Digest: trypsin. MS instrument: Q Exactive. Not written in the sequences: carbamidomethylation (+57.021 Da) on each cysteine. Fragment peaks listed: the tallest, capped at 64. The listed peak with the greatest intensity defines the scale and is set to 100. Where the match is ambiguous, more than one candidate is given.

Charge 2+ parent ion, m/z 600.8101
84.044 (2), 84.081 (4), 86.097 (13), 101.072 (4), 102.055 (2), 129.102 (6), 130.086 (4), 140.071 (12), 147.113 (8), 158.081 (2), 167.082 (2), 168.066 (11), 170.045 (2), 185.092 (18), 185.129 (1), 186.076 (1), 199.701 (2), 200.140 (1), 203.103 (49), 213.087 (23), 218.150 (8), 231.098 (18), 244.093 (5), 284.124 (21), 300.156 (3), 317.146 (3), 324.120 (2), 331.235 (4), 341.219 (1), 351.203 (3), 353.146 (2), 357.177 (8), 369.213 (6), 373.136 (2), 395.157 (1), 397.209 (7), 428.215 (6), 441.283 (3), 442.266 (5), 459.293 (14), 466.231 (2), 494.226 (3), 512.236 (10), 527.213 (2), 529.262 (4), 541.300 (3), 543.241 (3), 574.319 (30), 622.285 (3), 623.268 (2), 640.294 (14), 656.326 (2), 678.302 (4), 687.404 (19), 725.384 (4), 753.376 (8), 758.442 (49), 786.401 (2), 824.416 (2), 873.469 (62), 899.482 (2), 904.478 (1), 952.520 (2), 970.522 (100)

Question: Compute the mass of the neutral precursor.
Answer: 1199.606 Da; that is (m/z − 1.00728) times 2.

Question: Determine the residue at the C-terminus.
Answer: Lysine, written K.

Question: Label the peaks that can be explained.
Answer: {"y1 +K": 147.113, "y2 +A": 218.150, "y3 +L": 331.235, "y4 +Q": 459.293, "y5 +D": 574.319, "y6 +I": 687.404, "y7 +A": 758.442, "y8 +D": 873.469, "y9 +P": 970.522, "b2 +TE": 231.098, "y1-H2O": 129.102, "y1-NH3": 130.086, "y2-H2O": 200.140, "y4-H2O": 441.283, "y4-NH3": 442.266, "b2-H2O": 213.087, "a2": 203.103, "a3": 300.156, "internal AI": 185.129, "internal DQ": 244.093, "internal PDA": 284.124, "internal IDQ": 357.177, "internal PDAI": 397.209, "internal AIDQ": 428.215, "internal PDAID": 512.236, "internal PDAIDQ": 640.294, "Imm-E-H2O": 84.044, "Imm-K-NH3": 84.081, "Imm-L/I": 86.097, "Imm-Q": 101.072, "Imm-E": 102.055}

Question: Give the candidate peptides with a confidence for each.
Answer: TEPDAIDQLAK
Posterior probability: 0.99
Likely interfering peptide: VSQKDDLIIISGSQDGK/3 at m/z 601.66, with y7 678.302, b7 786.401, b8 899.482, y9 904.478